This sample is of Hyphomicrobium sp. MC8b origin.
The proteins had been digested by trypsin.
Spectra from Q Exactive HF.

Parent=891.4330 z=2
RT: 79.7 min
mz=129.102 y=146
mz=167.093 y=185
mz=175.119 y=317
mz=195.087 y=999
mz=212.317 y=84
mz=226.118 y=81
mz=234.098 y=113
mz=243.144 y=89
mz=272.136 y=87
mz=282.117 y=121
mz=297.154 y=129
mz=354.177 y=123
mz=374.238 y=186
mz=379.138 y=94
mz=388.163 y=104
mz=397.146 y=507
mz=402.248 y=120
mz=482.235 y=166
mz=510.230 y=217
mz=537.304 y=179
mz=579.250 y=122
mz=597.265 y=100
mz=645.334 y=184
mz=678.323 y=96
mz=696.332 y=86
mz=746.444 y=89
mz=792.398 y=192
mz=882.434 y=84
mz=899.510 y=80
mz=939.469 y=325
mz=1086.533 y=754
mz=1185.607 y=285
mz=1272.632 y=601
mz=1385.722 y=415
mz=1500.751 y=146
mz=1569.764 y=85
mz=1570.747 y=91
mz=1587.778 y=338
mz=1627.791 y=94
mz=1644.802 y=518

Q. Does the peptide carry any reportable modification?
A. None.

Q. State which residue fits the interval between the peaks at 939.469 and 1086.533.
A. Here the gap is 147.064, a match for phenylalanine (F) with its residue mass of 147.068.

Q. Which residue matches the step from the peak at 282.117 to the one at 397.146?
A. The distance between the peaks is 115.029, which fits the residue mass of aspartate (D), 115.027.

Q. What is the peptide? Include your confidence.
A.
1. HGSDLSVFFFNEINR (99%)

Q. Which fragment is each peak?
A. a2 at 167.093 | y1 at 175.119 | b2 at 195.087 | y2-NH3 at 272.136 | b3 at 282.117 | b4-H2O at 379.138 | b4 at 397.146 | y3 at 402.248 | a5 at 482.235 | b5 at 510.230 | b6-H2O at 579.250 | b6 at 597.265 | y5 at 645.334 | b7-H2O at 678.323 | b7 at 696.332 | y6 at 792.398 | p-H2O^2 at 882.434 | y7 at 939.469 | y8 at 1086.533 | y9 at 1185.607 | y10 at 1272.632 | y11 at 1385.722 | y12 at 1500.751 | y13-H2O at 1569.764 | y13-NH3 at 1570.747 | y13 at 1587.778 | y14-NH3 at 1627.791 | y14 at 1644.802

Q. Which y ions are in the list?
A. y1, y3, y5, y6, y7, y8, y9, y10, y11, y12, y13 and y14.

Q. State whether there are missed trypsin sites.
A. No site was missed.